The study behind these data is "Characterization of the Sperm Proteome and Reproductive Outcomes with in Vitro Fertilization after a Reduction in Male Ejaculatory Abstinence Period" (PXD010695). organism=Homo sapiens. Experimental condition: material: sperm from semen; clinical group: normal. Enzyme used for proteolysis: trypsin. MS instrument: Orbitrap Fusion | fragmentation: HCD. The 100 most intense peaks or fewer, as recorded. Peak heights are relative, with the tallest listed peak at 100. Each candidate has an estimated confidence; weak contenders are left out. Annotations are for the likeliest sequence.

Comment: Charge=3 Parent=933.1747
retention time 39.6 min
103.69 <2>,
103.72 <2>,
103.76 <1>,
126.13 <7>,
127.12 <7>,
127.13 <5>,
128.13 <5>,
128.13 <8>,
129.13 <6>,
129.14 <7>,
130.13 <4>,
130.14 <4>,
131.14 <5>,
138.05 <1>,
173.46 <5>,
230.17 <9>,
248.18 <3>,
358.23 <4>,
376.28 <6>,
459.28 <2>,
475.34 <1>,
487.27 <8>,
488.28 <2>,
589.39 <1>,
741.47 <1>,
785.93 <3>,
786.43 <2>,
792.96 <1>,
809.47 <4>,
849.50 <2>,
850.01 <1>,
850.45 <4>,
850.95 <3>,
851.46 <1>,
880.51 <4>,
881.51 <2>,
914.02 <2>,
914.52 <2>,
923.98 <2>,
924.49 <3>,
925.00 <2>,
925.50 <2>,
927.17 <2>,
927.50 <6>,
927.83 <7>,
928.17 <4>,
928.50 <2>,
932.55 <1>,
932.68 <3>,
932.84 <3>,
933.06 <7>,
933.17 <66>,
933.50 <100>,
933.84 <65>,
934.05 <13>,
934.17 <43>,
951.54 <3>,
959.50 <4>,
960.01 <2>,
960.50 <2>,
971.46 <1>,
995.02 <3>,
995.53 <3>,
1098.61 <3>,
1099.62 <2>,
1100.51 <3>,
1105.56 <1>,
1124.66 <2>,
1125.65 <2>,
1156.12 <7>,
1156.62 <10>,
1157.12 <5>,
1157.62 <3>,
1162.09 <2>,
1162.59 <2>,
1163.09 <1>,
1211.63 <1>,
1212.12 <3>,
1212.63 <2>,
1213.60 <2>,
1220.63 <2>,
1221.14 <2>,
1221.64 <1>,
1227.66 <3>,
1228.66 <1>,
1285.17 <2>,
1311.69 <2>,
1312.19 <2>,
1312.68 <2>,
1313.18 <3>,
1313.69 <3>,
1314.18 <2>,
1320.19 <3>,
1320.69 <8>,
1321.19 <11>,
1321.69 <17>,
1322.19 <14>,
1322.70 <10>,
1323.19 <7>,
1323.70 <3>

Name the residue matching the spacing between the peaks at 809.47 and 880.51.
The gap amounts to 71.04; the matching residue is alanine (A) at residue mass 71.04.

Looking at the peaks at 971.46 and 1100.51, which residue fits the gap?
Between the peaks lies a gap of 129.05, matching glutamate (E), for which the residue mass is 129.04.

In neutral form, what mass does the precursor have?
That works out to 2796.502 Da: (m/z − 1.00728) × 3.

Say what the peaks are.
126.13 [reporter ion] | 127.12 [reporter ion] | 127.13 [reporter ion] | 128.13 [reporter ion] | 128.13 [reporter ion] | 129.13 [reporter ion] | 129.14 [reporter ion] | 130.13 [reporter ion] | 130.14 [reporter ion] | 131.14 [reporter ion] | 230.17 [cleaved tag] | 358.23 [b1] | 376.28 [y1] | 459.28 [a2] | 475.34 [y2] | 487.27 [b2] | 488.28 [b2 13C] | 589.39 [y3] | 785.93 [b10^2] | 786.43 [b10^2 13C] | 792.96 [y10^2] | 809.47 [y5] | 849.50 [y11^2] | 850.01 [y11^2 13C] | 850.45 [b11^2] | 850.95 [b11^2 13C] | 851.46 [b11^2 13C2] | 880.51 [y6] | 881.51 [y6 13C] | 914.02 [y12^2] | 914.52 [y12^2 13C] | 923.98 [b12^2] | 924.49 [b12^2 13C] | 925.00 [b12^2 13C2] | 925.50 [b12^2 13C3] | 927.17 [precursor-18^3] | 927.50 [precursor-17^3] | 927.83 [precursor-17^3 13C] | 928.17 [precursor-17^3 13C2] | 928.50 [precursor-17^3 13C3] | 933.17 [precursor^3] | 933.50 [precursor^3 13C] | 933.84 [precursor^3 13C2] | 934.17 [precursor^3 13C3] | 951.54 [y7] | 959.50 [b13^2] | 960.01 [b13^2 13C] | 960.50 [b13^2 13C2] | 971.46 [b7] | 995.02 [b14^2] | 995.53 [b14^2 13C] | 1098.61 [y8] | 1099.62 [y8 13C] | 1100.51 [b8] | 1156.12 [y17^2] | 1156.62 [y17^2 13C] | 1157.12 [y17^2 13C2] | 1157.62 [y17^2 13C3] | 1162.09 [b17^2] | 1162.59 [b17^2 13C] | 1163.09 [b17^2 13C2] | 1211.63 [b18^2] | 1212.12 [y18-17^2] | 1212.63 [y18-17^2 13C] | 1220.63 [y18^2] | 1227.66 [y9] | 1228.66 [y9 13C]

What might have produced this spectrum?
1. [TMT6plex]-QEPGSNEEIK[TMT6plex]EFAAGYNVK[TMT6plex] (0.99)

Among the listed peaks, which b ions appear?
b1, b2, b7, b8, b10, b11, b12, b13, b14, b17 and b18.

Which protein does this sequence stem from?
Phospholipid hydroperoxide glutathione peroxidase GPX4 (GPX4, P36969), residues 108 to 126.